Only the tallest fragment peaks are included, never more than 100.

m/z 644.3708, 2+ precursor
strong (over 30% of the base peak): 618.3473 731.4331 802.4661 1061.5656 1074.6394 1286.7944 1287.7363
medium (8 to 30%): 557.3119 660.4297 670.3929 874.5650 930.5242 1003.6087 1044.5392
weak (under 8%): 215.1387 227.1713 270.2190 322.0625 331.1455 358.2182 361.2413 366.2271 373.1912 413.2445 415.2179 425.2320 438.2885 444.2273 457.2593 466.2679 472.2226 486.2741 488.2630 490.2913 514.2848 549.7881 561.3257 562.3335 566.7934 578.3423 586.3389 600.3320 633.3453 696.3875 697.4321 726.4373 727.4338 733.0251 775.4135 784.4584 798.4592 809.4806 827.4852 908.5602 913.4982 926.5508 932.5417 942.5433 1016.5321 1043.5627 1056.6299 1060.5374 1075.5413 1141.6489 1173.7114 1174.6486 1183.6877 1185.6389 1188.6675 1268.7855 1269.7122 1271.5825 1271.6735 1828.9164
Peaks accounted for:
227.1713  b2
331.1455  internal MQA
358.2182  b3
373.1912  internal IMQ
415.2179  internal AK(hib)E
444.2273  internal IMQA
457.2593  y8-NH3^2
486.2741  b4
490.2913  y3
557.3119  b5
561.3257  y4
600.3320  y5-H2O
618.3473  y5
670.3929  b6
731.4331  y6
784.4584  y7-H2O
798.4592  b8
802.4661  y7
913.4982  y8-NH3
930.5242  y8
1043.5627  y9-H2O
1044.5392  y9-NH3
1061.5656  y9
1174.6486  y10
1287.7363  precursor
Rank 1: LIMQALGAK(hib)EK, leaning; or LIMQALGAKEK(hib), doubtful
Too few site-determining ions to place the modification firmly.
Neutral mass: 1286.727 Da

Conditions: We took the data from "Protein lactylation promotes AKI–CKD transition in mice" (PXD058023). Sample organism: Mus musculus. Sample details: material: kidney. Proteins were digested with trypsin. The instrument in this experiment was timsTOF Pro. Note that fragments of known charge are reported as if singly charged.